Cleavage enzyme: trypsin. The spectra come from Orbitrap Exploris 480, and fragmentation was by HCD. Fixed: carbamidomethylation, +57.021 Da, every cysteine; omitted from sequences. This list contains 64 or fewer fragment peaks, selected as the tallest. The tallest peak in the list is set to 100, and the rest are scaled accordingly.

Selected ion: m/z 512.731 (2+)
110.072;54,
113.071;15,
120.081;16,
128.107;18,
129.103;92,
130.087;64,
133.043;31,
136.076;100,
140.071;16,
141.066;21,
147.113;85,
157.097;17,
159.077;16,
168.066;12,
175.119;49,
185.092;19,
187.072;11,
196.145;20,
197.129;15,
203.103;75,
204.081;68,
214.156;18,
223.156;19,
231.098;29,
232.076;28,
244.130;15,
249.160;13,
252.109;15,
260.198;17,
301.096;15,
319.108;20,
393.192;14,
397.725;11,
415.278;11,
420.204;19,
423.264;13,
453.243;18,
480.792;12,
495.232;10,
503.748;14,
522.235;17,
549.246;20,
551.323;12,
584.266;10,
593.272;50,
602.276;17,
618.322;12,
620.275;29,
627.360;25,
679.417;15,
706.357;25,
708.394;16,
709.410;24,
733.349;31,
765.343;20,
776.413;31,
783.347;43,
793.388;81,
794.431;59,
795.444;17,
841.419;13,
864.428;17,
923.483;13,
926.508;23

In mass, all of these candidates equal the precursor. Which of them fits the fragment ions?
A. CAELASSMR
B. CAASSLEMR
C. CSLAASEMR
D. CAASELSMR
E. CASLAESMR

Final answer: E, CASLAESMR. Counting the matched b and y ions gives 5 for A, 4 for B, 4 for C, 5 for D and 9 for E.

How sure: almost certain
Fragment matches:
175.119: y1+
393.192: y3+
522.235: y4+
593.272: y5+
706.357: y6+
793.388: y7+
864.428: y8+
232.076: b2+
319.108: b3+
301.096: b3-H2O+
133.043: a1+
204.081: a2+